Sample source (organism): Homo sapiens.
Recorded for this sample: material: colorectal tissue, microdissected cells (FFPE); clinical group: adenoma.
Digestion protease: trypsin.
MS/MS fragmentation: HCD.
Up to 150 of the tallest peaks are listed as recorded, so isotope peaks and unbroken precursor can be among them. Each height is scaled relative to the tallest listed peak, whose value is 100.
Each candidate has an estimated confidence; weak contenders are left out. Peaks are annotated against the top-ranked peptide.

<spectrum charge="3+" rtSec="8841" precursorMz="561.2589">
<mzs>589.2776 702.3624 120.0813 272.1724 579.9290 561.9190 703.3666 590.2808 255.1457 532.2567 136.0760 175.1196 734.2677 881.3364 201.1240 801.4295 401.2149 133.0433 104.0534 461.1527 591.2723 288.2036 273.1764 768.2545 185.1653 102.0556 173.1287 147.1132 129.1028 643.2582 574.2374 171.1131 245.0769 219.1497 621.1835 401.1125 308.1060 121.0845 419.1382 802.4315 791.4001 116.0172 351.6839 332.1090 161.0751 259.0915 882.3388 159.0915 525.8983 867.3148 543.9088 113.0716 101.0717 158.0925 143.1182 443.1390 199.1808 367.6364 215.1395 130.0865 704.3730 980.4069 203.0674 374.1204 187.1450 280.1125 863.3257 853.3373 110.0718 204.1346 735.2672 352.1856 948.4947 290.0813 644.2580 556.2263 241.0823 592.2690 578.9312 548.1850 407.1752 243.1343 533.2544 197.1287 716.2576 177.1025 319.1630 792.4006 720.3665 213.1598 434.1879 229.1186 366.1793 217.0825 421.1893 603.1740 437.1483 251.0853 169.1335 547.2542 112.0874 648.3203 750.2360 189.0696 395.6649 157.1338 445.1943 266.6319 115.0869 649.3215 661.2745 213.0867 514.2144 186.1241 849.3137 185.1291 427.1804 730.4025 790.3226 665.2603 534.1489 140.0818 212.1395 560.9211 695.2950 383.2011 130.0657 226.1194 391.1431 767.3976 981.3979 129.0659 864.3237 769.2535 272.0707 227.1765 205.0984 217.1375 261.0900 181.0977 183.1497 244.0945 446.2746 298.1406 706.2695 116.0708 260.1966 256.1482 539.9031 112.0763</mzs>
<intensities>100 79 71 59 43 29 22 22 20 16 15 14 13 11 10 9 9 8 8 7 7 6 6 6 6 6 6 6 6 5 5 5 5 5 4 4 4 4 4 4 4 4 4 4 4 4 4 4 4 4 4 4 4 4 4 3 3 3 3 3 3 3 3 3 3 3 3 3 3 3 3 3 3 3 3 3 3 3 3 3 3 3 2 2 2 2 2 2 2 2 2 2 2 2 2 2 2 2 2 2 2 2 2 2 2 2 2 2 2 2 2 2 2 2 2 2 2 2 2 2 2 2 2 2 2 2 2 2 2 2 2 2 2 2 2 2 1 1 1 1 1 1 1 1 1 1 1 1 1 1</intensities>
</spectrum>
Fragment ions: 175.1196 [y1] | 272.1724 [y2] | 401.2149 [y3] | 532.2567 [y4] | 266.6319 [y4^2+] | 589.2776 [y5] | 702.3624 [y6] | 351.6839 [y6^2+] | 801.4295 [y7] | 948.4947 [y8] | 201.1240 [b2] | 445.1943 [b4] | 574.2374 [b5] | 734.2677 [b6] | 881.3364 [b7] | 980.4069 [b8] | 158.0925 [y1-17] | 255.1457 [y2-17] | 383.2011 [y3-18] | 298.1406 [b3-18] | 427.1804 [b4-18] | 556.2263 [b5-18] | 716.2576 [b6-18] | 863.3257 [b7-18] | 173.1287 [a2] | 706.2695 [a6] | 853.3373 [a7] | 143.1182 [LG-28 internal] | 161.0751 [GM-28 internal] | 171.1131 [LG internal] | 185.1653 [VL-28 internal] | 189.0696 [GM internal] | 203.0674 [SD internal] | 213.1598 [VL internal] | 217.0825 [DE-28 internal] | 241.0823 [EE-18 internal] | 245.0769 [DE internal] | 259.0915 [EE internal] | 261.0900 [ME internal] | 272.0707 [EC(cam)-18 internal] | 280.1125 [C(cam)F-28 internal] | 290.0813 [EC(cam) internal] | 308.1060 [C(cam)F internal] | 332.1090 [SDE internal] | 374.1204 [DEE internal] | 407.1752 [C(cam)FV internal] | 419.1382 [EC(cam)F-18 internal] | 437.1483 [EC(cam)F internal] | 461.1527 [SDEE internal] | 534.1489 [DEEC(cam) internal] | 102.0556 [immonium E] | 104.0534 [immonium M] | 112.0874 [immonium R-17] | 120.0813 [immonium F] | 133.0433 [immonium C(cam)] | 121.0845 [immonium F isotope] | 256.1482 [y2-17 isotope] | 273.1764 [y2 isotope] | 352.1856 [y6^2+ isotope] | 590.2808 [y5 isotope] | 703.3666 [y6 isotope] | 704.3730 [y6 2nd isotope] | 735.2672 [b6 isotope] | 802.4315 [y7 isotope] | 864.3237 [b7-18 isotope] | 882.3388 [b7 isotope]
Leading candidate: ISDEEC(cam)FVLGMEPR
Match probability: 99%
Theoretical neutral mass: 1680.7487 Da
Error: +3.6 ppm
Matched intensity: 68%
Cleavages seen: 11 of 13
Source protein: DNA-directed RNA polymerase II subunit RPB1 (POLR2A, P24928)
Species: Homo sapiens
Measured neutral mass: 1680.755 Da